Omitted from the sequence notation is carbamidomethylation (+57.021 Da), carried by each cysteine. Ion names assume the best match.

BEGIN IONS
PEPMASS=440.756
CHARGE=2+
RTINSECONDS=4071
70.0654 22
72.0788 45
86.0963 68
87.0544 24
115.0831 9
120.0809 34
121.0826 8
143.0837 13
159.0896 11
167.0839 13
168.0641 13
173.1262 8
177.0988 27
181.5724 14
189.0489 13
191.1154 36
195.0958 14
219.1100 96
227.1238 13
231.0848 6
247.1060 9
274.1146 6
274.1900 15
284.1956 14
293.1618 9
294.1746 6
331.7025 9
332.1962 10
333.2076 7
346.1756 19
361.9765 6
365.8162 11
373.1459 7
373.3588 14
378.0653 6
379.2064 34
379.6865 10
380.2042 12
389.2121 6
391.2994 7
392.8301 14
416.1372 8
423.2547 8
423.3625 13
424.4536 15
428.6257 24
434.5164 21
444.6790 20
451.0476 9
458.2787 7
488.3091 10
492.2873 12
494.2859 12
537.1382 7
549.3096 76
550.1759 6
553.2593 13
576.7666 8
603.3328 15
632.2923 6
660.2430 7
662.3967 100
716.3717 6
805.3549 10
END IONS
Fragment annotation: [(379.2064, "y3"), (492.2873, "y4"), (549.3096, "y5"), (662.3967, "y6"), (331.7025, "y6++"), (219.1100, "b2"), (332.1962, "b3"), (389.2121, "b4"), (191.1154, "a2"), (284.1956, "int LGL"), (86.0963, "imm L/I"), (120.0809, "imm F"), (121.0826, "imm F isotope")]
Peptide call: AFLGLGFR
Confidence: 90%
Molecular formula: C43H65N11O9 | Monoisotopic mass: 879.4967 Da | Explained intensity: 44% | Observed mass: 879.497 Da

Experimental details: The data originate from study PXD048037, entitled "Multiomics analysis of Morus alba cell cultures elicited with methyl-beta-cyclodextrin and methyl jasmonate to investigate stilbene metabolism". Species of origin: Morus alba. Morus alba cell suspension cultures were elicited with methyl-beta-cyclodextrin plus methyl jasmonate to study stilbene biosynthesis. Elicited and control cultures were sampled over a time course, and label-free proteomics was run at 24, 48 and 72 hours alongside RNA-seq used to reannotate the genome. Sample details: material: suspension culture cells; extract: total protein, phenol extraction, tryptic digest; time: 24 h. The digesting enzyme was trypsin. Setup: 6550 iFunnel Q-TOF LC/MS, CID.